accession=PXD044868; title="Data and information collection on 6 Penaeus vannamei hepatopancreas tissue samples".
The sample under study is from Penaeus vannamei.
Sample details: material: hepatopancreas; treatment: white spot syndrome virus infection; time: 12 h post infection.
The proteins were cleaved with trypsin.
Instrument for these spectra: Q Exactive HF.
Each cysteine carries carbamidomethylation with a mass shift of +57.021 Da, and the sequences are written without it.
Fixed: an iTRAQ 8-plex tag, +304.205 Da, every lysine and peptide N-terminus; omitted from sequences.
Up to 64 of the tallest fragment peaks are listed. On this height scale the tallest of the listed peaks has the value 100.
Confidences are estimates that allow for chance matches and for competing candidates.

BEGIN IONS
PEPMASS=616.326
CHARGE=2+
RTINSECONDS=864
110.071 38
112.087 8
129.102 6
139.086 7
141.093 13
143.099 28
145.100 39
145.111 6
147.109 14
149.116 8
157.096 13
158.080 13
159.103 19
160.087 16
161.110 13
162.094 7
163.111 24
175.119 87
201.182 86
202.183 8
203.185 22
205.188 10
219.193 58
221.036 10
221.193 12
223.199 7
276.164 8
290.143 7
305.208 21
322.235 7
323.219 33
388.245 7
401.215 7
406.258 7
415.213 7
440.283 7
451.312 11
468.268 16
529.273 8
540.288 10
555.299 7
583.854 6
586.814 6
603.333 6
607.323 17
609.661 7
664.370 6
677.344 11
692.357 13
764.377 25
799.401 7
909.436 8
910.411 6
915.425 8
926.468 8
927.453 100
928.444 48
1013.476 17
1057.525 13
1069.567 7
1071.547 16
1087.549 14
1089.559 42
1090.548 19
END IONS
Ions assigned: 175.119 (y1 +R) | 290.143 (y2 +D) | 540.288 (y4 +HL) | 677.344 (y5 +H) | 764.377 (y6 +S) | 468.268 (b1 +Y) | 555.299 (b2 +S) | 692.357 (b3 +H) | 415.213 (b4²⁺ +H) | 1057.525 (b6 +LD) | 529.273 (b6²⁺) | 440.283 (a1) | 664.370 (a3) | 607.323 (parent-H2O²⁺) | 110.071 (imm H) | 112.087 (imm R-NH3) | 305.208 (intact tag)
Hits:
  YSHHLDR, probability 95%
Mods: only the fixed ones; Formula: C47[13C]7H82N17[15N]O15; Calculated monoisotopic mass: 1230.6412 Da; Explained intensity: 26%; Bonds covered: 6 of 6; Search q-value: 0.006; Residues the ladder does not order: none